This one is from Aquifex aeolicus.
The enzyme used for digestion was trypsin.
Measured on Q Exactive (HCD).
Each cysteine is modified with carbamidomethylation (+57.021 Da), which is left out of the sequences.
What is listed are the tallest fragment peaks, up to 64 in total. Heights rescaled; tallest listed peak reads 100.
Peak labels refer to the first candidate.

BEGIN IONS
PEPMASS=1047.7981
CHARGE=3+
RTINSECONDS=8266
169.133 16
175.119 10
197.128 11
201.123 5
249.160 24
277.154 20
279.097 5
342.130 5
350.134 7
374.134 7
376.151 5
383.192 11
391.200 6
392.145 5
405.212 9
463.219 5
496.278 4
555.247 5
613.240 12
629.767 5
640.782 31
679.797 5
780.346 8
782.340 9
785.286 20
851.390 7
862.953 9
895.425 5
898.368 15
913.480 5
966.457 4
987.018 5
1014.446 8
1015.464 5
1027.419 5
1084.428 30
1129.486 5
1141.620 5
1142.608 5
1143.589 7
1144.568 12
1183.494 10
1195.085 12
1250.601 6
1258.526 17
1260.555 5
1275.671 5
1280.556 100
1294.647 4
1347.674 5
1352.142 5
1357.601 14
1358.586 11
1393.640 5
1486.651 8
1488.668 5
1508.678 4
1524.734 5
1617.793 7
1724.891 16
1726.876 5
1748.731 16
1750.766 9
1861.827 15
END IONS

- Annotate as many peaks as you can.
  175.119: y1+
613.240: y4+
785.286: y6+
898.368: y7+
1027.419: y8+
1084.428: y9+
1183.494: y10+
1280.556: y11+
640.782: y11++
1393.640: y12+
1508.678: y13+
405.212: b3+
780.346: b6+
851.390: b7+
1014.446: b8+
1129.486: b9+
1258.526: b10+
629.767: b10++
1357.601: b11+
1486.651: b12+
1748.731: b14+
1861.827: b15+
169.133: PV-CO internal
197.128: PV internal
279.097: YD internal
350.134: YDA internal
374.134: EFD-H2O internal
376.151: PYD internal
383.192: PVGE internal
392.145: EFD internal
496.278: PVGEI internal

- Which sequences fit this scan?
  KFEPYDAYDEVEFDIPVGEIGDCYDR (0.99)

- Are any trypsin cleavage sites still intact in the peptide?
  1 (after K1).

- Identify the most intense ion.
  m/z 1280.556 is identified as y11+, representing the last 11 residues (PVGEIGDCYDR), charge 1+.